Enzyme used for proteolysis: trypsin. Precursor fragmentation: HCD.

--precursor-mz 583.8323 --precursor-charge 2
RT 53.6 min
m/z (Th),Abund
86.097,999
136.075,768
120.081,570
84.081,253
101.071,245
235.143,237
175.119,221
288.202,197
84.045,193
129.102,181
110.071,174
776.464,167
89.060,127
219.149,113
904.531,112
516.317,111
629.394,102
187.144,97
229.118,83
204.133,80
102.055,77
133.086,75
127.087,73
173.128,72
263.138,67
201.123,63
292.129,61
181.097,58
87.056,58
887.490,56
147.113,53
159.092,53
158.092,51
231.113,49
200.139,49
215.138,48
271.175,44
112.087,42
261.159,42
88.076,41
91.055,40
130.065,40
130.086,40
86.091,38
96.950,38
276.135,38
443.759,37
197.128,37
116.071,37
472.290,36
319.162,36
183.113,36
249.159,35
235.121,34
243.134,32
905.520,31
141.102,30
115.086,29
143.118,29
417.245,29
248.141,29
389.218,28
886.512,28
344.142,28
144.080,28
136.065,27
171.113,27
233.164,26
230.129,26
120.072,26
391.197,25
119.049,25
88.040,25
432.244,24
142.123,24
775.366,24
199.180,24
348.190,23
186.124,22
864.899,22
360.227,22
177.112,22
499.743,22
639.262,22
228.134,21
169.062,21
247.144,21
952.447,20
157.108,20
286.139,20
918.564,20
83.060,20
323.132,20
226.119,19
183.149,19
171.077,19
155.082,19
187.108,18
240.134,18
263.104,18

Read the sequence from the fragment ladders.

Precursor: m/z 583.8323; charge: 2+; neutral mass: 1165.650 Da.

The y ions, taken from the C-terminus, build up from water plus a proton (19.018):
y1 175.119: +156.101 = R
y2 288.202: +113.083 = L/I
y3 417.245: +129.043 = E
y4 516.317: +99.072 = V
y5 629.394: +113.077 = L/I
y6 776.464: +147.070 = F
y7 904.531: +128.067 = Q
From: last y ion; to: whole peptide (MH+); difference: 262.13 = maybe V + Y; order not shown

b series, reading in from the N-terminus, initial value a proton (1.007):
b2 263.138: +262.131 = maybe V + Y; order not shown
b3 391.197: +128.059 = Q

Result: {262.131}QFLVELR, incomplete where a mass is shown. Mass does not tell L from I, so L stands for either.

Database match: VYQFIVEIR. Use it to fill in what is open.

The gap of 262.131 is VY, calculated 262.132.
Peptide mass: 1165.650 Da (calculated).

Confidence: near certain, 99%
Peaks accounted for: {"immonium E-18": 84.045, "immonium L/I": 86.097, "immonium Q": 101.071, "immonium E": 102.055, "immonium R-17": 112.087, "immonium F": 120.081, "immonium Y": 136.075, "y1-18": 157.108, "y1-17": 158.092, "y1": 175.119, "internal-VE-28": 201.123, "internal-EI-28": 215.138, "internal-VE": 229.118, "internal-FI-28": 233.164, "a2": 235.143, "internal-EI": 243.134, "internal-QF-28": 248.141, "internal-FI": 261.159, "b2": 263.138, "y2-17": 271.175, "internal-QF": 276.135, "y2": 288.202, "internal-YQ": 292.129, "internal-FIV": 360.227, "internal-QFI": 389.218, "b3": 391.197, "y3": 417.245, "y7-18^2": 443.759, "y4": 516.317, "y5": 629.394, "y6": 776.464, "y7-18": 886.512, "y7-17": 887.490, "y7": 904.531}